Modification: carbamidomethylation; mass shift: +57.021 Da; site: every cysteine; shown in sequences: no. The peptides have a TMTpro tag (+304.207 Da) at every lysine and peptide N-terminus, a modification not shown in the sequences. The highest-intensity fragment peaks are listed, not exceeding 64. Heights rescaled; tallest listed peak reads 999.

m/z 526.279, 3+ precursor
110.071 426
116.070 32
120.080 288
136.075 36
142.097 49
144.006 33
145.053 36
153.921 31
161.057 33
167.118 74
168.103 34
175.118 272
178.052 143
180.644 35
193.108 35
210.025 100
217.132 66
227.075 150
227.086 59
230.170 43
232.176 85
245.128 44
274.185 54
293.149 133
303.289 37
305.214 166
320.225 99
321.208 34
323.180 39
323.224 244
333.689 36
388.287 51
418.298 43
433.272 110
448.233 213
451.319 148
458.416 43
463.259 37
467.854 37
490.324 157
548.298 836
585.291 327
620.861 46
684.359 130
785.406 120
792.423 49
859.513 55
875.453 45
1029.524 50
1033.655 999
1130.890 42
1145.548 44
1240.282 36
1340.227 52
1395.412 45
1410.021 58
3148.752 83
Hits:
* QDPFTVHMAAR - confident, 99%
Calculated mass: 1575.8152 Da
Matched intensity: 48%
Protein match: V-type proton ATPase subunit H (Atp6v1h, A0A8I5ZWI2)
Position in protein: 133-143
Taxon: Rattus norvegicus
Order not shown by the fragments: P3-F4, M8-A10
Assigned peaks: 110.071 is immonium H, 120.080 is immonium F, 175.118 is y1, 217.132 is int(PF-CO), 245.128 is int(PF), 293.149 is y5^2+, 305.214 is whole tag, 433.272 is b1, 448.233 is y4, 548.298 is b2, 585.291 is y5, 684.359 is y6, 785.406 is y7, 792.423 is b4, 875.453 is b5-H2O, 1029.524 is y9

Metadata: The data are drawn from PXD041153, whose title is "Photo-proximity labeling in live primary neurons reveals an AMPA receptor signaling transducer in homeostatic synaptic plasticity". The sample was taken from Rattus norvegicus. Digested with trypsin. Run on Orbitrap Exploris 480. The peak lists were processed by MaxQuant, which moves fragments of known charge to their 1+ m/z.